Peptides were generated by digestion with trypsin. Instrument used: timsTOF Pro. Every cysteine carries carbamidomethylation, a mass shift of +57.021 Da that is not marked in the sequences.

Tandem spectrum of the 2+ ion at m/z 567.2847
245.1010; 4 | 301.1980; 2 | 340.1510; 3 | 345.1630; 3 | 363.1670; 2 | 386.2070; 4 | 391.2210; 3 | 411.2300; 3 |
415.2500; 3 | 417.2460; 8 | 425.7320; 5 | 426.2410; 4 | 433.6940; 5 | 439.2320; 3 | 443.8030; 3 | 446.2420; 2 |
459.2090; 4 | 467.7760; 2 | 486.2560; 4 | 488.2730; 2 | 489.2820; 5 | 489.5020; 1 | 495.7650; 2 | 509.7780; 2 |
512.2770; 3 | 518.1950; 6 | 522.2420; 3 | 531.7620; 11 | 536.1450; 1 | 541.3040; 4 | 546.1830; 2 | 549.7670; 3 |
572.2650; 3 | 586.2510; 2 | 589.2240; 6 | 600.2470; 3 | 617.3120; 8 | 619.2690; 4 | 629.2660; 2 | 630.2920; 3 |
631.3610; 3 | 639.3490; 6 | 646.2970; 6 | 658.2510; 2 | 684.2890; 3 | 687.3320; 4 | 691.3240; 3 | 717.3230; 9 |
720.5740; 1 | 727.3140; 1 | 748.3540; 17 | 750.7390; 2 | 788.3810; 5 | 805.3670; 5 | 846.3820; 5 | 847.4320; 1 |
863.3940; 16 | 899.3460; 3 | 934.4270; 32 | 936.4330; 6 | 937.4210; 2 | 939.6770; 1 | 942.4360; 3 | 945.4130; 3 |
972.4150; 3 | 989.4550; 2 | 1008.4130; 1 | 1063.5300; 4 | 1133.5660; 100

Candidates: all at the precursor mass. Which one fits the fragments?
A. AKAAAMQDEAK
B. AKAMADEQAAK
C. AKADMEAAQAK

C, namely AKADMEAAQAK.

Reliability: confident, 99%
Fragment ions:
- b4, 386.2070
- y4, 417.2460
- y9-NH3²⁺, 459.2090
- y5, 488.2730
- y10²⁺, 531.7620
- b6-NH3, 629.2660
- b6, 646.2970
- b7, 717.3230
- y7, 748.3540
- y8-NH3, 846.3820
- y8, 863.3940
- y9, 934.4270
- precursor, 1133.5660